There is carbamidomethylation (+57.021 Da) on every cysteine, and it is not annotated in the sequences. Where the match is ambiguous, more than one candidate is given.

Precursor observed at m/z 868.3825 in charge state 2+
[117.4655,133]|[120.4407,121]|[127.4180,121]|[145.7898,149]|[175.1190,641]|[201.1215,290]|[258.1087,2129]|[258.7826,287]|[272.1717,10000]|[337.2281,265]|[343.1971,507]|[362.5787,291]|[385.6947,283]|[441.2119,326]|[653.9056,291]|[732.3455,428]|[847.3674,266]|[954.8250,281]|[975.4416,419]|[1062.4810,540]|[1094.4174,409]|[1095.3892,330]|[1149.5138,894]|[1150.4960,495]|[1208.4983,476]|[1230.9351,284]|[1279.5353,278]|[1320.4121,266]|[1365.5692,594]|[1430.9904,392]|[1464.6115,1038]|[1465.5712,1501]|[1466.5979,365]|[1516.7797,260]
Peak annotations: 175.12 y1 | 272.17 y2 | 732.35 y6 | 847.37 y7 | 975.44 y9 | 1062.48 y10 | 1149.51 y11 | 1365.57 y13 | 258.11 b3 | 1464.61 b15 | 201.12 internal IS
Best candidate: AADISESSGADCKGDPR (99%)
Modified residues: only the fixed ones; Chemical formula: C67H110N22O30S; Theoretical neutral mass: 1734.7479 Da; Precursor mass error: +1.5 ppm; Matched intensity: 68%; Cleavages seen: 9 of 16; Stretches of unproven order: A1-D3, S5-E6, G9-A10, C12-D15

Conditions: The sample: run type: standard. The fragmentation method was HCD. Origin: chemical peptide synthesis.